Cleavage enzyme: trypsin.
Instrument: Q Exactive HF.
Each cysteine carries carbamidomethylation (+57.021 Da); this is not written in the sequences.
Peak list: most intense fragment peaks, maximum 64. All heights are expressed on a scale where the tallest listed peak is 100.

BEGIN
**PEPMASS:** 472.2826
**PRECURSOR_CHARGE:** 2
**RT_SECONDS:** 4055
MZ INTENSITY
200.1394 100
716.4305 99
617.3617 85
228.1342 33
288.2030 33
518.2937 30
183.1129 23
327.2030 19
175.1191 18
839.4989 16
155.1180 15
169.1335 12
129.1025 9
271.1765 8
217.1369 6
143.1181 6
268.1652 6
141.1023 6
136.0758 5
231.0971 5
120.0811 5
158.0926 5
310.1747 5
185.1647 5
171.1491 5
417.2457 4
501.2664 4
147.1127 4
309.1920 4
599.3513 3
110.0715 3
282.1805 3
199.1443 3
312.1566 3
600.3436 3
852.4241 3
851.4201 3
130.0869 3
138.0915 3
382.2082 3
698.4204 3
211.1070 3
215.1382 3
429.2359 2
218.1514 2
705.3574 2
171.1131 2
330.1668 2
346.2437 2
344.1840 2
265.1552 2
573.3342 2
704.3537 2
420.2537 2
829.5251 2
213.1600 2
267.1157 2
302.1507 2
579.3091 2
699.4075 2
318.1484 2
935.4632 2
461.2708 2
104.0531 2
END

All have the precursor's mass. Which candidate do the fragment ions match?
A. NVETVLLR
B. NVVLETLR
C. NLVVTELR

Best fit: C

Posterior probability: 99%
Assignments: y1-NH3 (158.0926), int(VV-CO) (171.1491), y1 (175.1191), int(LV-CO) (185.1647), int(VV) (199.1443), a2 (200.1394), b2-NH3 (211.1070), int(LV) (213.1600), b2 (228.1342), int(TE) (231.0971), y2-NH3 (271.1765), y2 (288.2030), b3-H2O (309.1920), b3-NH3 (310.1747), int(VTE-H2O) (312.1566), b3 (327.2030), int(VTE) (330.1668), int(TEL) (344.1840), y3 (417.2457), int(VVTE) (429.2359), y4-NH3 (501.2664), y4 (518.2937), y5-H2O (599.3513), y5 (617.3617), y6-H2O (698.4204), y6-NH3 (699.4075), y6 (716.4305)
Apparently also in the isolation window: IMGLM(+15.99)FNEDKAK (3+), giving y1 (147.1127), y2 (218.1514), b3 (302.1507), y3 (346.2437), y4 (461.2708), y6 (704.3537), y7 (851.4201)